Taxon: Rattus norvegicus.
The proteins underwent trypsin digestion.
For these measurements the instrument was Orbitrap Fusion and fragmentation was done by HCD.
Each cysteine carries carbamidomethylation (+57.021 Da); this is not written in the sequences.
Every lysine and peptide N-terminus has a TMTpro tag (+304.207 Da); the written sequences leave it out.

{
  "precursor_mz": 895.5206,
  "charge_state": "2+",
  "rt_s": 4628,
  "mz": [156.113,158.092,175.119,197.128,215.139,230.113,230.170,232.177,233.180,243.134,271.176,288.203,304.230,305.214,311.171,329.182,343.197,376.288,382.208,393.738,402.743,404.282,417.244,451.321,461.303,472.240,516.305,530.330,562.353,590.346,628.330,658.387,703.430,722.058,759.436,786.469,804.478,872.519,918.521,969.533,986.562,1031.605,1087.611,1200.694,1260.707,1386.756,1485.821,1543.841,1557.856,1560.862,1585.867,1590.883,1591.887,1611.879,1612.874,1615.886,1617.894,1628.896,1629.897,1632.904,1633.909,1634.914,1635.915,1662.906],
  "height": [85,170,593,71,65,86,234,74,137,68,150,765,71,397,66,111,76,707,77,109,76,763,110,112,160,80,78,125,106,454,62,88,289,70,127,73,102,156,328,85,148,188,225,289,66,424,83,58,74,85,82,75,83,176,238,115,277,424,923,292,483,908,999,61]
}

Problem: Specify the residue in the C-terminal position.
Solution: R, that is, arginine.

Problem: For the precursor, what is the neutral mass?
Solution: (m/z − 1.00728) × 2 = 1789.027 Da.

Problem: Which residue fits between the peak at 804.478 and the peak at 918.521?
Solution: The spacing comes out at 114.043. That corresponds to asparagine (N), residue mass 114.043.

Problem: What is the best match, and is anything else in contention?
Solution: VGELTNLTQIELR - 99%

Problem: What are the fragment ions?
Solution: y1-NH3 (158.09), y1 (175.12), internal LT-H2O (197.13), internal LT (215.14), internal TQ (230.11), internal EL (243.13), y2-NH3 (271.18), y2 (288.20), cleaved tag (305.21), internal LTN-H2O (311.17), internal LTN (329.18), internal LTQ (343.20), a1 (376.29), b1 (404.28), y3 (417.24), b2 (461.30), internal TQIE (472.24), y4 (530.33), a3 (562.35), b3 (590.35), y5 (658.39), b4 (703.43), y6 (759.44), b5-H2O (786.47), b5 (804.48), y7 (872.52), b6 (918.52), y8-NH3 (969.53), y8 (986.56), b7 (1031.61), y9 (1087.61), y10 (1200.69), b9 (1260.71), y12 (1386.76), b11-NH3 (1485.82)

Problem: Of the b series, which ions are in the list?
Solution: b1, b2, b3, b4, b5, b6, b7 and b9.

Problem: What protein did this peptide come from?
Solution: Volume-regulated anion channel subunit LRRC8A (Lrrc8a, Q4V8I7), residues 750 to 762.

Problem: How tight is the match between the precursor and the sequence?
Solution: Computed m/z 895.5208, giving -0.2 ppm error.

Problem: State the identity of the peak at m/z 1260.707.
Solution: For m/z 1260.707, the assignment is b9: the first 9 residues (VGELTNLTQ), charge 1+.